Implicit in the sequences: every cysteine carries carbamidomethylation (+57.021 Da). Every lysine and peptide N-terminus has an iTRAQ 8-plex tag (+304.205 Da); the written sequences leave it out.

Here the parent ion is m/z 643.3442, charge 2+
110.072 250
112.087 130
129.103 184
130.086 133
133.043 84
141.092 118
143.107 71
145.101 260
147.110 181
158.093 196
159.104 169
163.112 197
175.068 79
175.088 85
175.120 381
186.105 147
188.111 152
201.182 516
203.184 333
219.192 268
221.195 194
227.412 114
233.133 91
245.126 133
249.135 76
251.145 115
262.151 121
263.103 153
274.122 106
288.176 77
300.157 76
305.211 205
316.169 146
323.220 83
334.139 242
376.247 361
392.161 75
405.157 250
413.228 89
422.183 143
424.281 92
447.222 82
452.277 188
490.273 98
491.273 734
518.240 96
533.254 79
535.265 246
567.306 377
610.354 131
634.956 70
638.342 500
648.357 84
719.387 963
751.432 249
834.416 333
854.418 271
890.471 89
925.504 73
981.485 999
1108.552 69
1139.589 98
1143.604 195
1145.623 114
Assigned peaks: 175.120 y1, 262.151 y2, 422.183 y3, 535.265 y4, 648.357 y5, 719.387 y6, 834.416 y7, 452.277 b1, 567.306 b2, 638.342 b3, 751.432 b4, 158.093 y1-NH3, 245.126 y2-NH3, 405.157 y3-NH3, 518.240 y4-NH3, 316.169 y5-NH3 2+, 424.281 a1, 610.354 a3, 300.157 internal N(deam)AI, 112.087 imm R-NH3, 133.043 imm C(cam), 305.211 tag ion
Ranking:
1. FN(deam)AILCSR 0.99
Modifications: deamidation on N2
Theoretical neutral mass: 1284.6803 Da
Error: -5.0 ppm
Matched intensity: 39%
Cleavages seen: 7 of 7
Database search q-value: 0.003
Precursor neutral mass: 1284.674 Da

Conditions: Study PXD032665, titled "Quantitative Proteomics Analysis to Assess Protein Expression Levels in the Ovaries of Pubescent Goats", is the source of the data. Source organism: Capra hircus. Sample conditions: strain: Anhui white goat; material: ovary; itraq mix: prepubertal and pubertal ovaries. Digestion: trypsin. Acquisition was done on Q Exactive HF.